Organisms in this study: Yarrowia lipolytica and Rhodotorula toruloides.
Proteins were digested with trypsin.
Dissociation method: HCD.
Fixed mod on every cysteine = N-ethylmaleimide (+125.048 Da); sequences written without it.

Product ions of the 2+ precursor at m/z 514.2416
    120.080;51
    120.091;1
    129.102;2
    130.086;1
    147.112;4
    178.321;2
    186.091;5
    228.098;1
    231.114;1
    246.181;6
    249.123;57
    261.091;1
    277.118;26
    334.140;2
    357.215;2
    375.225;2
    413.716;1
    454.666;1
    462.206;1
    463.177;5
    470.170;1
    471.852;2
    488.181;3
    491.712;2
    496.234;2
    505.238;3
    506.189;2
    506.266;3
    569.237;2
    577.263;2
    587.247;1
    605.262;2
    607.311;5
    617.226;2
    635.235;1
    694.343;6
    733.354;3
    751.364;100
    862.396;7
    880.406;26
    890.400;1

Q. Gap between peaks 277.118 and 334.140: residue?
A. Taking the difference yields 57.022, in agreement with glycine (G), residue mass 57.021.

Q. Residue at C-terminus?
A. K, lysine.

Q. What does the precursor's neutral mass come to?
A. 1026.469 Da, found by subtracting 1.00728 from the m/z and multiplying the difference by 2.

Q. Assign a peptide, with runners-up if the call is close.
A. FEGSTMEVK
P(correct): 0.99

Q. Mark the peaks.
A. 120.080 [Imm-F], 129.102 [y(1)-H2O], 130.086 [y(1)-NH3], 147.112 [y(1)], 246.181 [y(2)], 249.123 [a(2)], 261.091 [int. ME], 277.118 [b(2)], 334.140 [b(3)], 357.215 [y(3)-H2O], 375.225 [y(3)], 505.238 [precursor-H2O++], 506.266 [y(4)], 607.311 [y(5)], 694.343 [y(6)], 733.354 [y(7)-H2O], 751.364 [y(7)], 862.396 [y(8)-H2O], 880.406 [y(8)]